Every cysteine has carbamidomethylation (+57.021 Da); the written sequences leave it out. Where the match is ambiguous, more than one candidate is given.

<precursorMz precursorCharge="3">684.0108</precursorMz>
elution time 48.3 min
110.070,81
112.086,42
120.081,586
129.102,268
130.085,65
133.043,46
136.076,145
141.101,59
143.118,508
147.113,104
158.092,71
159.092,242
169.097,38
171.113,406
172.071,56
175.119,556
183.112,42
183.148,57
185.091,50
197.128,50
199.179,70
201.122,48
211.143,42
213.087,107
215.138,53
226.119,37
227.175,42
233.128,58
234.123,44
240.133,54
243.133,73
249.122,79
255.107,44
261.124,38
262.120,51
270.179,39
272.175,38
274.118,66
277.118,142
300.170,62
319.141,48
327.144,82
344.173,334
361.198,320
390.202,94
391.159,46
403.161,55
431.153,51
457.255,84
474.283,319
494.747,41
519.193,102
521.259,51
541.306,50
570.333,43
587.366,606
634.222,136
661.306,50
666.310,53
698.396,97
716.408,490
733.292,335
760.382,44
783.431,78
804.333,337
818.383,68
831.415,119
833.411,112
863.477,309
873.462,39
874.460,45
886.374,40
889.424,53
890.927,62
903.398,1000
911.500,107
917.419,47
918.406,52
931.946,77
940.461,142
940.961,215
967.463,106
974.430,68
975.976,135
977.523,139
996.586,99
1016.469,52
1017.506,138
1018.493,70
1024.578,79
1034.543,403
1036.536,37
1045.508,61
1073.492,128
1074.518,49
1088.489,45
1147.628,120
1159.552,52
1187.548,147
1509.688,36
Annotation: y1+ (175.119); y2+ (361.198); y3+ (474.283); y4+ (587.366); y5+ (716.408); y6+ (863.477); y7+ (977.523); y8+ (1034.543); y9+ (1147.628); y13++ (833.411); y14++ (890.927); y15++ (940.461); y16++ (975.976); b2+ (171.113); b3+ (270.179); b5+ (541.306); b8+ (903.398); b11+ (1187.548); y1-NH3+ (158.092); y2-NH3+ (344.173); y3-NH3+ (457.255); y4-NH3+ (570.333); y5-H2O+ (698.396); y8-NH3+ (1017.506); y15-NH3++ (931.946); y16-NH3++ (967.463); b8-NH3+ (886.374); a2+ (143.118); a11+ (1159.552); int GN (172.071); int LL-CO (199.179); int EL-CO (215.138); int LL (227.175); int NF-CO (234.123); int EL (243.133); int FE-CO (249.122); int NF (262.120); int LW-CO (272.175); int FE (277.118); int LW (300.170); int GNF (319.141); int FEL (390.202); int NFE (391.159); imm(R-NH3) (112.086); imm(F) (120.081); imm(C(cam)) (133.043); imm(W) (159.092); y15++ isotope (940.961)
Possible peptides:
* VAVDRSCDIGNFELLWR | 99%
Modified residues: only the fixed ones | Chemical formula: C90H140N26O27S | Calculated mass: 2049.0102 Da | Cleavages seen: 14 of 16 | Stretches of unproven order: S6-D8

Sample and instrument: The sample: run type: standard. Fragmented by HCD. No biological sample was used; the peptides were synthesised.